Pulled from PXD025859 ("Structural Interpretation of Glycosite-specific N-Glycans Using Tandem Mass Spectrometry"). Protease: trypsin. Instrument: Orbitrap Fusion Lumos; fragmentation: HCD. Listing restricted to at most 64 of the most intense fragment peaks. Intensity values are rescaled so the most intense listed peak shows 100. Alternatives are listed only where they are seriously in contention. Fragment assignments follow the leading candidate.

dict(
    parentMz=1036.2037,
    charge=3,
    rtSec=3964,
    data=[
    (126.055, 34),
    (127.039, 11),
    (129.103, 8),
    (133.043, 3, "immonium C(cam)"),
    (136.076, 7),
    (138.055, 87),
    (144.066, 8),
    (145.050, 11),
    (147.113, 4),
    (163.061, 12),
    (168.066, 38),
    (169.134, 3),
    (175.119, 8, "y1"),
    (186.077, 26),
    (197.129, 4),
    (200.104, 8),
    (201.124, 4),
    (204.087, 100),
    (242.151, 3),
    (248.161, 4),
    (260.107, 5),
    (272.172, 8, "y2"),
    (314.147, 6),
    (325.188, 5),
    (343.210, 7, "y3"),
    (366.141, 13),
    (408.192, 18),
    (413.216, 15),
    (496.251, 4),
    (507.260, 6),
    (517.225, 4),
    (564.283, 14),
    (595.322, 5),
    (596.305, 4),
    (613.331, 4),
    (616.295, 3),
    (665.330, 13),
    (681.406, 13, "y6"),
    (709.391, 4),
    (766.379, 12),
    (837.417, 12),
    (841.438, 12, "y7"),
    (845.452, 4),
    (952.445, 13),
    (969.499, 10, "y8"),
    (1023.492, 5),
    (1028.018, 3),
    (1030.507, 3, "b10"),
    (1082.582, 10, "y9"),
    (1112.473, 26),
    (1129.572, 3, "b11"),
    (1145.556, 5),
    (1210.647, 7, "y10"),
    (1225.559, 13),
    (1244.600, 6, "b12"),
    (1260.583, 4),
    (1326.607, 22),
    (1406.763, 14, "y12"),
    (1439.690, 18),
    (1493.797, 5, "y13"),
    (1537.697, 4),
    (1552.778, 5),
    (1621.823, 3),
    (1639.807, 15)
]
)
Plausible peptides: {"KVVSNVC[Carbamidomethyl]EGGVDLQQSPVQLQC[Carbamidomethyl]PLQAPR": "very likely"}
PTMs: carbamidomethylation on C7 and carbamidomethylation on C22 | Elemental formula: C131H220N40O43S2 | Theoretical neutral mass: 3105.5699 Da | Explained intensity: 14% | From protein: VPS10 domain-containing receptor SorCS2 (Sorcs2, Q9EPR5) | Location: 754-781 | Observed mass: 3105.589 Da | Order not fixed by the main ion series: K1-G10, L13-Q15, P17-V18, P23-Q25